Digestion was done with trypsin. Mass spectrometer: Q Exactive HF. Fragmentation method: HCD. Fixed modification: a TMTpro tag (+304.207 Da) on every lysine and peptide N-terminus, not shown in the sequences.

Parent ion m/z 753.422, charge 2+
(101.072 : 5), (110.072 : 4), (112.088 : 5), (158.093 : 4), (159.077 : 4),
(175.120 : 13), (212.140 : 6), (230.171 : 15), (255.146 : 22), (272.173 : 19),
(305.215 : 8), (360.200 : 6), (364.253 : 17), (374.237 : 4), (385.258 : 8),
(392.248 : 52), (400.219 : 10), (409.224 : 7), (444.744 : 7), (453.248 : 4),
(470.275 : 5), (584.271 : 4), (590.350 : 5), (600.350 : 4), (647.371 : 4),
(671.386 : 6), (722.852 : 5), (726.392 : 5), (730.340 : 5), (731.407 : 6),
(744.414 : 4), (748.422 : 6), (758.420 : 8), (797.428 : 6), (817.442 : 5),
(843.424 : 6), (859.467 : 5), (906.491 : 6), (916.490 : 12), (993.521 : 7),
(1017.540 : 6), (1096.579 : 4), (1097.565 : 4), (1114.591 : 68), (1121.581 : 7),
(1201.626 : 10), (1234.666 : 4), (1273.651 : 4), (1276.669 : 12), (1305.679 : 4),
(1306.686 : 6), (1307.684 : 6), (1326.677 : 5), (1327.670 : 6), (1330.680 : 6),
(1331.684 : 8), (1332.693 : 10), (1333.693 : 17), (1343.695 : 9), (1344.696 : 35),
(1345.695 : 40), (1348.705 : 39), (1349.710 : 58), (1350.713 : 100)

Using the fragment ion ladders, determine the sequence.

The 2+ precursor ion, m/z 753.422, has neutral mass 1504.829 Da.

y ions, from the C-terminus, starting at water plus a proton (19.018):
y1 175.120: +156.102 = R
y2 272.173: +97.053 = P
y3 385.258: +113.085 = L/I
y5 600.350: +215.092 = a gap that could be N + T, or Q + S
y6 671.386: +71.036 = A
y7 758.420: +87.034 = S
y8 859.467: +101.047 = T
y9 916.490: +57.023 = G
y10 1017.540: +101.050 = T
y11 1114.591: +97.051 = P
Step from the final y ion to the whole peptide (MH+): 391.25 = S with the terminal +304.21

b series from the N-terminal end, starting value H+ (1.007):
b1 392.248: +391.241 = S with the terminal +304.21
b3 590.350: +198.102 = a gap that could be P + T
b4 647.371: +57.021 = G
b5 748.422: +101.051 = T
b7 906.491: +158.069 = a gap that could be A + S, or G + T
b8 993.521: +87.030 = S
b9 1121.581: +128.060 = Q
b10 1234.666: +113.085 = L/I
Subtract the last b ion from the whole peptide (MH+, less water): 253.16 = a gap that could be P + R

The peptide assignment is SPTGTSASQLPR, for which the calculated mass is 1504.817 Da. The ladders do not distinguish L from I.

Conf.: 99%
Peak assignments: 101.072 immonium Q, 112.088 immonium R-NH3, 158.093 y1-NH3, 175.120 y1, 255.146 y2-NH3, 272.173 y2, 305.215 tag ion, 364.253 a1, 385.258 y3, 392.248 b1, 400.219 ASQL internal, 590.350 b3, 600.350 y5, 647.371 b4, 671.386 y6, 744.414 prec-H2O^2, 748.422 b5, 758.420 y7, 817.442 b6-H2O, 859.467 y8, 906.491 b7, 916.490 y9, 993.521 b8, 1017.540 y10, 1096.579 y11-H2O, 1097.565 y11-NH3, 1114.591 y11, 1121.581 b9, 1234.666 b10